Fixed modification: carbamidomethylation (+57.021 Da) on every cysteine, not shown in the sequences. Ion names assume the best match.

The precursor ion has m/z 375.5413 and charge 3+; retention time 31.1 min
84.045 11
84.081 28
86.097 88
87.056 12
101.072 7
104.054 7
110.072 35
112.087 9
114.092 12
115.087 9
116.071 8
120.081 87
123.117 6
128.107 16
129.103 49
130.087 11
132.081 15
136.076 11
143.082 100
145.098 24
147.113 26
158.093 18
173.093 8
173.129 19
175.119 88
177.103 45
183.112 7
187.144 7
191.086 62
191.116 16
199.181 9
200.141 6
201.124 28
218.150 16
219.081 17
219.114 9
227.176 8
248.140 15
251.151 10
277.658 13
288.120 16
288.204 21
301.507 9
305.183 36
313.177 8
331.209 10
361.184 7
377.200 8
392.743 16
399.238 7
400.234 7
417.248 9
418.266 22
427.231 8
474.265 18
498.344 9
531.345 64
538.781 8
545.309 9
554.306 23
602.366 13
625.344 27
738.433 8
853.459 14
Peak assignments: 84.045 = Imm-E-H2O; 86.097 = Imm-L/I; 110.072 = Imm-H; 112.087 = Imm-R-NH3; 158.093 = y1-NH3; 173.129 = a2; 175.119 = y1; 183.112 = b2-H2O; 201.124 = b2; 277.658 = y4^2; 288.120 = int. TAD; 288.204 = y2; 313.177 = y5^2; 399.238 = y3-H2O; 417.248 = y3; 427.231 = y7^2; 554.306 = y4; 625.344 = y5; 738.433 = y6; 853.459 = y7
Possible identities: {"VTADIAHELR": "near certain"}
Matched intensity: 34%
Backbone bonds with an ion: 8 of 9
Protein match: histidine kinase (OGH68_20600, A0ABY6I9U9)
Location: 220-229
Taxon: Streptomyces peucetius
Observed mass: 1123.602 Da

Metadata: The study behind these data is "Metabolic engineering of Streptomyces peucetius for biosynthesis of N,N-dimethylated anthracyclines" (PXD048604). The sample under study is from Streptomyces peucetius subsp. caesius. Proteolysis was carried out with trypsin. Precursors were fragmented using HCD; instrument: Q Exactive HF.